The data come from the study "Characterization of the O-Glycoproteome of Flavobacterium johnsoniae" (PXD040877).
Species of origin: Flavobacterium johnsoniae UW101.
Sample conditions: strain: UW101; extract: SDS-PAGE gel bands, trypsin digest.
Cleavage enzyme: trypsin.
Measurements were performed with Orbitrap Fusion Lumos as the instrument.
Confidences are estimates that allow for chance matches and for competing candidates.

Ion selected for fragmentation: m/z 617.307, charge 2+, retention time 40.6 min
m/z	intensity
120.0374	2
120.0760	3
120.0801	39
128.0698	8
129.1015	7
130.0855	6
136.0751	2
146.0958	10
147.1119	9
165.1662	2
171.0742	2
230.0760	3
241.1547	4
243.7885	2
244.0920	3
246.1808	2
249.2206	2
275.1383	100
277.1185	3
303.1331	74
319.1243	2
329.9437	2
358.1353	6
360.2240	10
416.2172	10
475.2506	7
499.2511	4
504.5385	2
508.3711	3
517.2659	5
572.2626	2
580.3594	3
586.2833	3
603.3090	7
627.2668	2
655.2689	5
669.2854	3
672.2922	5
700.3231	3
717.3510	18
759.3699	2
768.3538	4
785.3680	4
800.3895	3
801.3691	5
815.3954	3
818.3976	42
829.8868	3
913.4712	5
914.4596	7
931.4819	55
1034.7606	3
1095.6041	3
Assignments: [(147.1119, "y1"), (246.1808, "y2"), (360.2240, "y3"), (475.2506, "y4"), (603.3090, "y5"), (717.3510, "y6"), (818.3976, "y7"), (931.4819, "y8"), (303.1331, "b2"), (416.2172, "b3"), (517.2659, "b4"), (759.3699, "b6"), (129.1015, "y1-H2O"), (130.0855, "y1-NH3"), (586.2833, "y5-NH3"), (700.3231, "y6-NH3"), (800.3895, "y7-H2O"), (801.3691, "y7-NH3"), (913.4712, "y8-H2O"), (914.4596, "y8-NH3"), (499.2511, "b4-H2O"), (146.0958, "a1"), (275.1383, "a2"), (230.0760, "int(DN)"), (244.0920, "int(QD)"), (358.1353, "int(NQD)"), (120.0801, "imm. F")]
First choice: [Delta:H(2)C(2)]-FELTNQDNVK
ID confidence: 0.80
Could also be: anything else, 0.20
Observed mass: 1232.599 Da